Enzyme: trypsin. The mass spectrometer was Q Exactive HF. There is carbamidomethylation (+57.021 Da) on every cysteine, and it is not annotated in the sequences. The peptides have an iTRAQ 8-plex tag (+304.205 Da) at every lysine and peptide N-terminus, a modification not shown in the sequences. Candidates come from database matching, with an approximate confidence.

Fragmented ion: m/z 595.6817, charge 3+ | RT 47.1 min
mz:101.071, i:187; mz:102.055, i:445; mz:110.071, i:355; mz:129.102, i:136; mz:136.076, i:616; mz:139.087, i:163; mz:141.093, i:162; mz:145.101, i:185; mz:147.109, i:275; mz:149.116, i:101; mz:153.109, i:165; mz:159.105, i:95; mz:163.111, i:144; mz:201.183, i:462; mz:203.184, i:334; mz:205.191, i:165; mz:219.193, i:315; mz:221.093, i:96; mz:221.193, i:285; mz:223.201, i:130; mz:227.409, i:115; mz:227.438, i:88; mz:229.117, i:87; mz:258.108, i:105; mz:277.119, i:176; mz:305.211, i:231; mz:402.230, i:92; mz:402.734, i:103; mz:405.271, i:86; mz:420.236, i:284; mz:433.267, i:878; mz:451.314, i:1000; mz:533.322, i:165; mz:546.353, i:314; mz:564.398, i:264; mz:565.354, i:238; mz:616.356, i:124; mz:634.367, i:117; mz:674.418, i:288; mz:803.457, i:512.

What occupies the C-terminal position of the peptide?
Lysine (K).

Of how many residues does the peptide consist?
Its length is 10 residues.

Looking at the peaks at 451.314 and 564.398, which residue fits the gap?
That is a gap of 113.084, so it matches leucine or isoleucine (L/I) (residue mass 113.084).

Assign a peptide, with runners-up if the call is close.
QLQEFEAAIK (confidence 99%)

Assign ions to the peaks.
101.071,Q immonium
102.055,E immonium
305.211,whole tag
405.271,a1
433.267,b1
451.314,y1
546.353,b2
564.398,y2
674.418,b3
803.457,b4

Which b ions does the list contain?
b1, b2, b3 and b4.

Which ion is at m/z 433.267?
m/z 433.267 corresponds to b1, i.e. the first residue (Q), charge 1+.

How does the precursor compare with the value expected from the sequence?
The calculated m/z comes out at 595.6837, for an error of -3.4 ppm.

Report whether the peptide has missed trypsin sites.
There are none.